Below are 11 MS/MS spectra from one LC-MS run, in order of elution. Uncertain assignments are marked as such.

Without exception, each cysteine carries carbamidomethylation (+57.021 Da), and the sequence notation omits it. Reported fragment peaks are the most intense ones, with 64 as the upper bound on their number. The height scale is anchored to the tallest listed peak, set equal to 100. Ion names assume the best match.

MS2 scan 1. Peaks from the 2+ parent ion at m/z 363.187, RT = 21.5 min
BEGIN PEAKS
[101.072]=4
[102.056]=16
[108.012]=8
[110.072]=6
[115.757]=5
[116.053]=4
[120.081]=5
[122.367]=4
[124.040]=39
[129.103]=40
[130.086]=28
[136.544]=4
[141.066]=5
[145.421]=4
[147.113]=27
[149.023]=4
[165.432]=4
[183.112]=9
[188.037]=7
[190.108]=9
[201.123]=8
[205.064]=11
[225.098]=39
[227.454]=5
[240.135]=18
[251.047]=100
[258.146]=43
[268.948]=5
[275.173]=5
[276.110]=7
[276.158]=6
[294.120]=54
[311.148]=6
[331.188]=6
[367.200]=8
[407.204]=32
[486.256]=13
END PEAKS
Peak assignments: nothing assigned
First choice: unidentified

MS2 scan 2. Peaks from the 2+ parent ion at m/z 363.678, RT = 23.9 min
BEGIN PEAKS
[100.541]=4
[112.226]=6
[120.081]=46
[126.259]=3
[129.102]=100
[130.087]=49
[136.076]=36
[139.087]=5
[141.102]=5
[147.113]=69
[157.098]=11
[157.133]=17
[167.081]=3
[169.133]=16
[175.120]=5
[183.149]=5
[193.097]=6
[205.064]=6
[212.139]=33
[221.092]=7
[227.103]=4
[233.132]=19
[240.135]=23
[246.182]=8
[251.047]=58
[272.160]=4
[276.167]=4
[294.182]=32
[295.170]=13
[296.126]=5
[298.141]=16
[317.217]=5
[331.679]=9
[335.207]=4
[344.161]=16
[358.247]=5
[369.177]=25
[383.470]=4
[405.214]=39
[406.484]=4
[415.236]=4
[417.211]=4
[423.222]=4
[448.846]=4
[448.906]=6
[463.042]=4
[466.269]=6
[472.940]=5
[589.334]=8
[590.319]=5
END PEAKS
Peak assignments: nothing assigned
First choice: no confident match

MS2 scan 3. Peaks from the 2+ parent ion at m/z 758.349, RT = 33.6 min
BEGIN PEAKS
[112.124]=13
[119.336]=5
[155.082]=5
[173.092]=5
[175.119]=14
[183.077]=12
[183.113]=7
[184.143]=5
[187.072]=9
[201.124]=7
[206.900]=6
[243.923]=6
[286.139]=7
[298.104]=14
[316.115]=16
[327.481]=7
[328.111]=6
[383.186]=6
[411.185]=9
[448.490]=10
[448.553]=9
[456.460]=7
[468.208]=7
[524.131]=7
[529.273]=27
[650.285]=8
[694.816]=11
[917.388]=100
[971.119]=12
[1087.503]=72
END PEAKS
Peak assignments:
173.092,a2
175.119,y1
183.077,b2-H2O
187.072,internal AD
286.139,internal DLG
298.104,b3-H2O
316.115,b3
411.185,b4-H2O
468.208,b5-H2O
529.273,y4
917.388,y8
1087.503,y10
First choice: EADLGLGCGNPQER - high, 90%

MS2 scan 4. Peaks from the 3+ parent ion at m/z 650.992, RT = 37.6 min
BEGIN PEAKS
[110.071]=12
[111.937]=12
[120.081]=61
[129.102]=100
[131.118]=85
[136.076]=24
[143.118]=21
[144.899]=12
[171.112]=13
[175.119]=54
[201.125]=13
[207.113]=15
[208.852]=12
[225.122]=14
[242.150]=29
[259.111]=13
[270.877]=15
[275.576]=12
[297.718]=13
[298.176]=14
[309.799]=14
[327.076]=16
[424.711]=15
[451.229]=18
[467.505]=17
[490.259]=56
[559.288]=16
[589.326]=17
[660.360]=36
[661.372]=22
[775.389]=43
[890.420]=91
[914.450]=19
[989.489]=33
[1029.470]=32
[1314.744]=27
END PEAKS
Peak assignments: nothing assigned
First choice: not identified

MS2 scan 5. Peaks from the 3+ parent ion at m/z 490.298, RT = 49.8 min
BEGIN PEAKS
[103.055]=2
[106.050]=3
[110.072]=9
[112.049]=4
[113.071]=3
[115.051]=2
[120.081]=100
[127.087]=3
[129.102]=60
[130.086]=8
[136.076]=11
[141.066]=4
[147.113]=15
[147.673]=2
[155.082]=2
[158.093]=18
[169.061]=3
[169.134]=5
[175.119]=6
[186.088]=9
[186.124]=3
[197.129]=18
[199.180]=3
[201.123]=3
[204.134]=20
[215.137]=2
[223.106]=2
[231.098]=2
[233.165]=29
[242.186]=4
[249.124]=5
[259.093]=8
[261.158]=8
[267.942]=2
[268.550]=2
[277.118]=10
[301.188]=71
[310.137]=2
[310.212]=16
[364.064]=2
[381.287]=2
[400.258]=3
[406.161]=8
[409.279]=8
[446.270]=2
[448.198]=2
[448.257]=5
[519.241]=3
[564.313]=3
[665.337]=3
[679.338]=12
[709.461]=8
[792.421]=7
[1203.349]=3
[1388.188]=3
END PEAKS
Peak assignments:
120.081,Imm-F
127.087,internal PG-CO
129.102,y1-H2O
130.086,y1-NH3
147.113,y1
155.082,internal PG
169.134,internal PV-CO
186.124,y2-H2O
197.129,internal PV
204.134,y2
231.098,internal EE-CO
233.165,a2
242.186,internal LK
249.124,internal FE-CO
259.093,internal EE
261.158,b2
277.118,internal FE
301.188,y3
310.212,internal PVI
400.258,y4
406.161,internal FEE
409.279,internal PVIV
519.241,b4
709.461,y7
First choice: LFEELKPVIVPGK - high, 95%

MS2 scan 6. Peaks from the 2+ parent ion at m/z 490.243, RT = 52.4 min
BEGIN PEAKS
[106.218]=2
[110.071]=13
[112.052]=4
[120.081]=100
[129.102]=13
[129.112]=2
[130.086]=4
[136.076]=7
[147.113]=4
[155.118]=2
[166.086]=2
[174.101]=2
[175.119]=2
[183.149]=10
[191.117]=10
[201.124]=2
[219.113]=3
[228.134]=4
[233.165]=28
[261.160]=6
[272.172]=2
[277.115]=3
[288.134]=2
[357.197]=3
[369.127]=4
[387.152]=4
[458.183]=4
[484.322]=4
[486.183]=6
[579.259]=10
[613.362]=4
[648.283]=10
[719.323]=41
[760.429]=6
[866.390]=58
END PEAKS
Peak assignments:
129.102,y1-H2O
130.086,y1-NH3
147.113,y1
201.124,b2
261.160,y2
719.323,b6
866.390,y7
First choice: LSLEEM(+15.99)NK - low, 40%; or none of these - low, 60%

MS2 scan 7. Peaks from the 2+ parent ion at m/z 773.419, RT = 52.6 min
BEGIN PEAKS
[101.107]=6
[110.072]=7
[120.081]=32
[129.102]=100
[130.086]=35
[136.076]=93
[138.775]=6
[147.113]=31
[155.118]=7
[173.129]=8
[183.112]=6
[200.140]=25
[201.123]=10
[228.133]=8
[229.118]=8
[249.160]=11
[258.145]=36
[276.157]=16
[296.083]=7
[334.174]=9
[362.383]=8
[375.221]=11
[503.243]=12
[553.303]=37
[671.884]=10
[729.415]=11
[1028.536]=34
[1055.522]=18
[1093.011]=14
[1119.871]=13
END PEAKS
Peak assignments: nothing assigned
First choice: no confident match

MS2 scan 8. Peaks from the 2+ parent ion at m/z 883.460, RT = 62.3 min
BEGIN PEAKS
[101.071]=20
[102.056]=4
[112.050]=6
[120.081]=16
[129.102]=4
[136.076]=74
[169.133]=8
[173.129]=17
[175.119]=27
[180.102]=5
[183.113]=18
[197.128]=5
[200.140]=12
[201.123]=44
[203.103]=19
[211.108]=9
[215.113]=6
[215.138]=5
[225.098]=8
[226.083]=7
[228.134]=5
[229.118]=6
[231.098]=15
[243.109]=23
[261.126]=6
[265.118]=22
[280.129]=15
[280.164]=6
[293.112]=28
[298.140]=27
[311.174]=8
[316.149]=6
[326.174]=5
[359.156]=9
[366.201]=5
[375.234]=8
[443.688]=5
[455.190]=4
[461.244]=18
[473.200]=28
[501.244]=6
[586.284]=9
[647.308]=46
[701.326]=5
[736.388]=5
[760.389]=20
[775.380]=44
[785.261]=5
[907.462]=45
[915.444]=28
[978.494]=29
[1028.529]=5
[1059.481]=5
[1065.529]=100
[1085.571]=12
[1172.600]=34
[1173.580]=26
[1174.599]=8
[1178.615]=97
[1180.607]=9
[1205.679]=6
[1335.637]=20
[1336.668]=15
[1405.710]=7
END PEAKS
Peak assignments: nothing assigned
First choice: unassigned
Several fragments fit a peptide of similar m/z: TEQNILSAFIGESQAR [z=2] - y1 175.119, b2 231.098, b3 359.156, y4 461.244, b4 473.200, b5 586.284, y6 647.308, y7 760.389, y8 907.462, y9 978.494, y10 1065.529, y11 1178.615

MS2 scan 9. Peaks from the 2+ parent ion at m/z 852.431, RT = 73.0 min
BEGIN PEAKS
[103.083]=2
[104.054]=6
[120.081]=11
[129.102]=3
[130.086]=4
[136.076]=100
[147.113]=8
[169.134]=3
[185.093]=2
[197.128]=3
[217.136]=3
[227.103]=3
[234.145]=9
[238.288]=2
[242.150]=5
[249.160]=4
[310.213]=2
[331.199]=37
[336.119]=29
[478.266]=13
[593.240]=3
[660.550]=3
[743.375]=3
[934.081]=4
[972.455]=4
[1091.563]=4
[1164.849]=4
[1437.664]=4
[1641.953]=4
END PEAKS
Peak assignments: nothing assigned
First choice: no reliable match

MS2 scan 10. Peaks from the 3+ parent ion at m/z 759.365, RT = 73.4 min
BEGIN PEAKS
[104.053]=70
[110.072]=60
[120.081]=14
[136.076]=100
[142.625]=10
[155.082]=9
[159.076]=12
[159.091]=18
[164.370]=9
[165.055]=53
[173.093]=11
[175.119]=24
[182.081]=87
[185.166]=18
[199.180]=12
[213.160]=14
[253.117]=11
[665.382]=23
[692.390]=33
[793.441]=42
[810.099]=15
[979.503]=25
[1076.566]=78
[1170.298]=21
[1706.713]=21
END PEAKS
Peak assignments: nothing assigned
First choice: unassigned

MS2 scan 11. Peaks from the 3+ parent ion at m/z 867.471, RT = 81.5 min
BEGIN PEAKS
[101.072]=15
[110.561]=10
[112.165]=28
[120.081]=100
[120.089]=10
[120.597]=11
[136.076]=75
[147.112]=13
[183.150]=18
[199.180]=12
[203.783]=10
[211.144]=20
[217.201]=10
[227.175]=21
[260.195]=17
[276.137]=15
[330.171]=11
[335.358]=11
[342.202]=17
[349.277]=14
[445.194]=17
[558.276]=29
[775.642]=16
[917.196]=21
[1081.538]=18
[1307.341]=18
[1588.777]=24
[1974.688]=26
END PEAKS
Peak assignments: nothing assigned
First choice: unassigned

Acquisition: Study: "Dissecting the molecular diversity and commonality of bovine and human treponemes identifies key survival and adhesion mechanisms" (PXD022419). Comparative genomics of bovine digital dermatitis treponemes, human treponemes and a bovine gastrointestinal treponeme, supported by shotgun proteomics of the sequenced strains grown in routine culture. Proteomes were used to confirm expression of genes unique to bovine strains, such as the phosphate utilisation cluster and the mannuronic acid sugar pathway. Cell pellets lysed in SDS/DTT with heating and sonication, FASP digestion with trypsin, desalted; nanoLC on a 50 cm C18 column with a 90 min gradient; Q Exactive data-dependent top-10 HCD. The digesting enzyme was trypsin. What were the spectra measured on? Q Exactive.